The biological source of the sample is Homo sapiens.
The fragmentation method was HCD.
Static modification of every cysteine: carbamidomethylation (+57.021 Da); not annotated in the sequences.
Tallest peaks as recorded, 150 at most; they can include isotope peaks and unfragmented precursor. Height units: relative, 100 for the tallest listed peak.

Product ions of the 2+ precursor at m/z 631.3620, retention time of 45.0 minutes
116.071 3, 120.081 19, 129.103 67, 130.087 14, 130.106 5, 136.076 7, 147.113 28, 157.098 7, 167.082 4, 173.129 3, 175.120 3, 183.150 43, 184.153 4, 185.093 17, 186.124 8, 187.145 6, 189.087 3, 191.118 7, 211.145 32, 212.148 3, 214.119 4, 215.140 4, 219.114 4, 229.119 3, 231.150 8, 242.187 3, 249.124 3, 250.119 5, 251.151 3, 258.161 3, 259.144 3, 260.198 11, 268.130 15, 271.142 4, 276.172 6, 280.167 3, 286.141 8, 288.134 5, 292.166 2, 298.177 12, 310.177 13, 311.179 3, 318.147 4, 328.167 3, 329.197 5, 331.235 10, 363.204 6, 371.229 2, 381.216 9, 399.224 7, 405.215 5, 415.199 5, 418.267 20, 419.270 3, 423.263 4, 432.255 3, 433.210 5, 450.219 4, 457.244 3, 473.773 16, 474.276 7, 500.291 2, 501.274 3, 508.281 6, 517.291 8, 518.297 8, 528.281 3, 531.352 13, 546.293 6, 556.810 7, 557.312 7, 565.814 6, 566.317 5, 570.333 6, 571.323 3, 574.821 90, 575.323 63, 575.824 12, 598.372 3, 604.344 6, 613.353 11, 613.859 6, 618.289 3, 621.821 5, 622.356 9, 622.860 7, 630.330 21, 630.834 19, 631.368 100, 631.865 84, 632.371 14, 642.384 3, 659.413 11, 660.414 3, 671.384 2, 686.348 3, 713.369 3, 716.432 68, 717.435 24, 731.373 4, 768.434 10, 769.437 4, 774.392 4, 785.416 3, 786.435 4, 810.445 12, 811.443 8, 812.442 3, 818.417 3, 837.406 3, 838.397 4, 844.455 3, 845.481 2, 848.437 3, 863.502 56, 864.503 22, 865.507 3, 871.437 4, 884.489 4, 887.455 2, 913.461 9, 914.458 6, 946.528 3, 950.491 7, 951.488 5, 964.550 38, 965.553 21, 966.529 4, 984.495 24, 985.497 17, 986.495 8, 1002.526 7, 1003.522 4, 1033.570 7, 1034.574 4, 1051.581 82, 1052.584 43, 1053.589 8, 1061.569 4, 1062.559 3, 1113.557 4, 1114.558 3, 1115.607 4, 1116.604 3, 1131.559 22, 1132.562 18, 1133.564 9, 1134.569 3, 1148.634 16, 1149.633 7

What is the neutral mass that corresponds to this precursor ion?
Take the m/z, subtract 1.00728, multiply what remains by 2, and you get 1260.709 Da.

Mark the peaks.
[(147.11, "y1 +K"), (260.20, "y2 +L"), (331.24, "y3 +A"), (418.27, "y4 +S"), (531.35, "y5 +L"), (659.41, "y6 +Q"), (716.43, "y7 +G"), (863.50, "y8 +F"), (432.26, "y8++"), (964.55, "y9 +T"), (1051.58, "y10 +S"), (1148.63, "y11 +P"), (574.82, "y11++"), (211.15, "b2 +LP"), (298.18, "b3 +S"), (399.22, "b4 +T"), (546.29, "b5 +F"), (731.37, "b7 +GQ"), (844.46, "b8 +L"), (1002.53, "b10 +SA"), (1115.61, "b11 +L"), (129.10, "y1-H2O"), (130.09, "y1-NH3"), (242.19, "y2-H2O"), (642.38, "y6-NH3"), (473.77, "y9-H2O++"), (1033.57, "y10-H2O"), (517.29, "y10-H2O++"), (565.81, "y11-H2O++"), (280.17, "b3-H2O"), (381.22, "b4-H2O"), (528.28, "b5-H2O"), (713.37, "b7-H2O"), (183.15, "a2"), (371.23, "a4"), (518.30, "a5"), (622.36, "parent-H2O++"), (631.37, "parent++"), (157.10, "internal PS-CO"), (167.08, "internal PS-H2O"), (185.09, "internal PS"), (189.09, "internal ST"), (249.12, "internal TF"), (268.13, "internal PST-H2O"), (286.14, "internal PST"), (433.21, "internal PSTF"), (618.29, "internal PSTFGQ"), (120.08, "Imm-F"), (130.11, "y1-H2O 13C"), (184.15, "a2 13C"), (212.15, "b2 13C"), (419.27, "y4 13C"), (474.28, "y9-H2O++ 13C"), (566.32, "y11-H2O++ 13C"), (575.32, "y11++ 13C"), (575.82, "y11++ 13C2"), (622.86, "parent-H2O++ 13C"), (631.87, "parent++ 13C"), (632.37, "parent++ 13C2"), (660.41, "y6 13C"), (717.44, "y7 13C"), (864.50, "y8 13C"), (865.51, "y8 13C2"), (965.55, "y9 13C"), (1003.52, "b10 13C"), (1034.57, "y10-H2O 13C"), (1052.58, "y10 13C"), (1053.59, "y10 13C2"), (1116.60, "b11 13C"), (1149.63, "y11 13C")]

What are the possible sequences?
LPSTFGQLSALK
Conf.: 0.99

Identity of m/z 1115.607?
Assignment for m/z 1115.607: b11, i.e. the first 11 residues (LPSTFGQLSAL), charge 1+.

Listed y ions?
y1, y2, y3, y4, y5, y6, y7, y8, y9, y10 and y11.